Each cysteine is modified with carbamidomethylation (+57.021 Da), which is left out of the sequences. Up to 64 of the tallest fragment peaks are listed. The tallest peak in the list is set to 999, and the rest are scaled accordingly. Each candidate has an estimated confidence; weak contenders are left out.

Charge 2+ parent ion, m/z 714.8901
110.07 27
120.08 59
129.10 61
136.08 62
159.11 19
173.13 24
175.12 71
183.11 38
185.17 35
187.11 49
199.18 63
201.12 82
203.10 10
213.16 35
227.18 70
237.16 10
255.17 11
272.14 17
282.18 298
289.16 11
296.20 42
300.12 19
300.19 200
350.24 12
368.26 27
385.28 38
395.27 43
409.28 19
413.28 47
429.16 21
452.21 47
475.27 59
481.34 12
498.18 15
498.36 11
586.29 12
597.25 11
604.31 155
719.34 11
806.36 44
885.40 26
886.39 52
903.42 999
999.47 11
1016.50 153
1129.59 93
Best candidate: LSVLLPSDESVNR
P(correct): 99%
PTMs: none
Elemental formula: C61H105N17O22
Mass error: +2.5 ppm
Bond coverage: 10 of 12
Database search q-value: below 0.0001
Measured neutral mass: 1427.766 Da
Stretches of unproven order: L1-S2, S10-V11
Marked peaks: 175.12: y1, 289.16: y2, 475.27: y4, 604.31: y5, 719.34: y6, 806.36: y7, 903.42: y8, 452.21: y8 2+, 1016.50: y9, 1129.59: y10, 201.12: b2, 300.19: b3, 413.28: b4, 272.14: y2-NH3, 586.29: y5-H2O, 885.40: y8-H2O, 886.39: y8-NH3, 183.11: b2-H2O, 282.18: b3-H2O, 395.27: b4-H2O, 173.13: a2, 385.28: a4, 159.11: int. SV-CO, 185.17: int. VL-CO, 187.11: int. SV, 199.18: int. LL-CO, 213.16: int. VL, 227.18: int. LL, 300.12: int. PSD, 429.16: int. PSDE

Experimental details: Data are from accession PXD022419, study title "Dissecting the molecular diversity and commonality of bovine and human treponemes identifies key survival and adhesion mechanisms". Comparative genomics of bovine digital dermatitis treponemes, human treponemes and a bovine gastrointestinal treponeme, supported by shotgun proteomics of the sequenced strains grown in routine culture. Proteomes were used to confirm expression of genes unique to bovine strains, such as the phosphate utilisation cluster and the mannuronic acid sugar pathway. Experimental condition: material: cell pellet. Digestion protease: trypsin. The spectra were recorded on Q Exactive.